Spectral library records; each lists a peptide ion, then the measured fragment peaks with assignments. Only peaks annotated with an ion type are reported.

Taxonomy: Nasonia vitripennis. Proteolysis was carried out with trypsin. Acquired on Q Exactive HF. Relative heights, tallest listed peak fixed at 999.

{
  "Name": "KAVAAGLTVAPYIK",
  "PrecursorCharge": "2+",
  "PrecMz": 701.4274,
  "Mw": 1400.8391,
  "mass_to_charge": [129.102,130.086,136.076,147.113,200.139,260.197,281.197,299.207,370.246,441.282,520.313,591.351,611.389,791.470,882.542,961.573,1032.614,1103.651,1142.655,1202.723],
  "int": [999,133,180,270,124,156,113,177,166,171,499,138,78,132,181,272,176,216,73,108],
  "label": ["y1-H2O","y1-NH3","Imm-Y","y1","b2","y2","b3-H2O","b3","b4","b5","y4","y5","b7","y7","b10","y9","y10","y11","b12","y12"]
}
Certainty: 99%

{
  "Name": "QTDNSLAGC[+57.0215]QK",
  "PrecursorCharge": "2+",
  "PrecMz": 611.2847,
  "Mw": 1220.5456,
  "mass_to_charge": [86.097,101.071,129.102,130.086,133.043,147.113,230.114,258.144,275.171,441.174,442.158,492.223,529.190,563.260,602.274,676.346,763.371,929.380,992.444],
  "int": [571,110,509,94,373,357,94,103,112,82,148,733,337,999,913,258,299,93,360],
  "label": ["Imm-L/I","a1","y1-H2O","y1-NH3","Imm-C(cam)","y1","b2","y2-NH3","y2","b4-H2O","b4-NH3","y4","b5-NH3","y5","prec-H2O^2+","y6","y7","b9-H2O","y9"]
}
Certainty: 90%

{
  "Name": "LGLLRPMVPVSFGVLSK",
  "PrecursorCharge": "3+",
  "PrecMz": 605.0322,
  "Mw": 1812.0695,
  "mass_to_charge": [129.102,130.086,143.118,147.113,169.133,171.112,173.128,197.128,201.123,207.112,215.138,234.145,235.107,284.159,292.128,347.229,391.194,440.774,467.274,489.299,503.318,553.383,650.388,737.419,753.483,765.456,781.479,821.992,836.483,850.504,851.001,852.548,880.544,933.542],
  "int": [259,84,121,159,456,155,491,249,256,119,73,164,97,66,71,195,90,124,324,62,228,121,166,884,107,75,420,86,277,220,256,585,999,526],
  "label": ["y1-H2O","y1-NH3","a2","y1","VP-CO internal","b2","LS-CO internal","VP internal","LS internal","SF-CO internal","y4-NH3^2+","y2","SF internal","PVS internal","SFG internal","y3","VSFG internal","b8^2+","y9^2+","b9^2+","y5","b5","y6","y7","a7","y14^2+","b7","y15^2+","y8","y16^2+","y16^2+ M+1","a8","b8","y9"]
}
Certainty: 99%

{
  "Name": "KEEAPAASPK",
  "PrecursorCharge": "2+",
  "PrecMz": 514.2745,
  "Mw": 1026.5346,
  "mass_to_charge": [84.081,101.107,129.102,130.086,147.113,226.155,240.134,244.165,369.177,505.765,570.327,626.313,641.359,697.348,770.401,899.439],
  "int": [706,69,999,66,230,123,202,374,40,249,223,44,77,43,217,206],
  "label": ["Imm-K-NH3","a1","y1-H2O","y1-NH3","y1","y2-H2O","b2-H2O","y2","b3-H2O","prec-NH3^2+","y6","b6","y7","b7","y8","y9"]
}
Certainty: 99%

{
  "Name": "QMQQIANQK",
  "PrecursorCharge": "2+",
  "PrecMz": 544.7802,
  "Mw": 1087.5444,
  "mass_to_charge": [84.045,84.081,86.097,101.071,129.102,130.086,147.113,232.110,242.096,243.081,257.125,257.161,258.146,260.106,275.171,371.139,372.191,388.166,389.218,443.224,460.250,498.216,499.195,535.772,611.296,682.334,684.371,701.393,812.432,829.455,960.505],
  "int": [243,296,302,531,999,194,658,203,203,174,120,92,160,208,119,349,92,181,263,99,700,151,188,656,50,89,214,214,276,199,108],
  "label": ["Imm-Q-NH3","Imm-K-NH3","Imm-L/I","a1","y1-H2O","y1-NH3","y1","a2","b2-H2O","b2-NH3","QQ internal","y2-H2O","y2-NH3","b2","y2","b3-NH3","y3-NH3","b3","y3","y4-NH3","y4","b4-H2O","b4-NH3","prec-H2O^2+","b5-H2O","b6-H2O","y6-NH3","y6","y7-NH3","y7","y8"]
}
Certainty: 99%